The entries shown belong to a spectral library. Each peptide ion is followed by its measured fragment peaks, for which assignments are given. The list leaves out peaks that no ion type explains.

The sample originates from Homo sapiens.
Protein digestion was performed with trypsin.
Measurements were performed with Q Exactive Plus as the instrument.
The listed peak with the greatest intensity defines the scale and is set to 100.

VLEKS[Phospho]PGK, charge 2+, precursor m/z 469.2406
129.102  75 = y(1)-18
130.086  17 = y(1)-17
147.113  33 = y(1)
185.165  100 = a(2)
204.135  7 = y(2)
213.160  26 = b(2)
283.176  11 = y(3)-18
301.187  66 = y(3)
370.208  69 = y(4)-98
460.732  6 = precursor-17^2
498.304  24 = y(5)-98
627.346  49 = y(6)-98
707.311  23 = y(6)-18
725.325  20 = y(6)
740.428  32 = y(7)-98
Chance of being right: 0.99

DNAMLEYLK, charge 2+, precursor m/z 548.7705
129.102  36 = y(1)-18
147.113  20 = y(1)
202.082  15 = a(2)
213.050  20 = b(2)-17
230.076  100 = b(2)
243.133  21 = int. LE
260.197  33 = y(2)
284.086  12 = b(3)-17
301.112  19 = b(3)
374.172  11 = int. MLE
406.198  24 = int. LEY
423.259  43 = y(3)
534.293  13 = y(4)-18
552.303  19 = y(4)
665.386  84 = y(5)
796.427  24 = y(6)
867.460  41 = y(7)
Chance of being right: 0.99

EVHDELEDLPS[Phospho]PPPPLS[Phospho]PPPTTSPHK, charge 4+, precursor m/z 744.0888
147.111  4 = y(1)
201.123  6 = a(2)
235.117  6 = int. PH
265.057  9 = int. PS[Phospho]
348.167  8 = b(3)-18
366.178  14 = b(3)
381.223  7 = y(3)
432.729  32 = y(8)^2
463.191  5 = b(4)-18
481.256  58 = y(9)^2
569.299  6 = y(5)
592.233  8 = b(5)-18
610.245  6 = b(5)
669.362  41 = y(13)-98^2
705.322  9 = b(6)-18
717.889  64 = y(14)-98^2
723.327  20 = b(6)
767.399  50 = y(7)
815.412  21 = y(15)^2
852.372  19 = b(7)
864.455  72 = y(8)
949.381  47 = b(8)-18
961.510  26 = y(9)
967.393  100 = b(8)
1080.478  55 = b(9)
1337.711  24 = y(13)-98
1434.767  44 = y(14)-98
Chance of being right: 0.99

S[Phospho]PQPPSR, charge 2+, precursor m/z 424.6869
167.082  6 = b(2)-98
175.119  9 = y(1)
198.124  2 = int. PQ-28
226.118  5 = int. PQ
228.632  9 = y(4)^2
262.151  2 = y(2)
283.655  5 = y(5)-18^2
295.140  53 = b(3)-98
359.204  9 = y(3)
375.695  5 = precursor-98^2
393.121  4 = b(3)
456.256  100 = y(4)
567.288  7 = y(5)-17
584.313  4 = y(5)
Chance of being right: 0.99